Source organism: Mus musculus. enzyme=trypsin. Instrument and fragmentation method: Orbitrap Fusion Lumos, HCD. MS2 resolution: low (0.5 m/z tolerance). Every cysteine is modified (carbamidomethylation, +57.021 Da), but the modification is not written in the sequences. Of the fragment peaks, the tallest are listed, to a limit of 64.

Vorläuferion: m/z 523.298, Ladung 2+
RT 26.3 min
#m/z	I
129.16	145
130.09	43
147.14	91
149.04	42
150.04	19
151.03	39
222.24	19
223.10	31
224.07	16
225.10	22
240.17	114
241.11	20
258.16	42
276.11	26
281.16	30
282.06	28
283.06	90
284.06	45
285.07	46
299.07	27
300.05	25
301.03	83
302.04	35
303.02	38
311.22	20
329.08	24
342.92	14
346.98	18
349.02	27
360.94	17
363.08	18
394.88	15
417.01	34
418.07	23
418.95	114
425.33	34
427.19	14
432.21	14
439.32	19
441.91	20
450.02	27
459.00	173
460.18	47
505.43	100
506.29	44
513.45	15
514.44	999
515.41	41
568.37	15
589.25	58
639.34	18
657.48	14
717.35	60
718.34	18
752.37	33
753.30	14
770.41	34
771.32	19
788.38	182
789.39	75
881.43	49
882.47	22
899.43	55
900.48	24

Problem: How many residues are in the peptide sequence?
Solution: 9 residues in total.

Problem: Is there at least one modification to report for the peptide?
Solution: No.

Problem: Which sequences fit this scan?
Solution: EKAKEALEK
Posterior probability: 99%

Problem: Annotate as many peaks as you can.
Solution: 129.16 is y1-H2O, 147.14 is y1, 240.17 is b2-H2O, 276.11 is y2, 301.03 is a3, 311.22 is b3-H2O, 329.08 is b3, 459.00 is y8 2+, 514.44 is precursor-H2O 2+, 589.25 is y5, 717.35 is y6, 718.34 is y6 isotope, 752.37 is b7-H2O, 788.38 is y7, 789.39 is y7 isotope, 881.43 is b8-H2O

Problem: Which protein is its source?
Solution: Lupus La protein homolog (Ssb, P32067), residues 276 to 284.

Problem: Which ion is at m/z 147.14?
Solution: Peak m/z 147.14 -> y1: the last residue (K), charge 1+.

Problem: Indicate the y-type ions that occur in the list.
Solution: y1, y2, y5, y6, y7 and y8.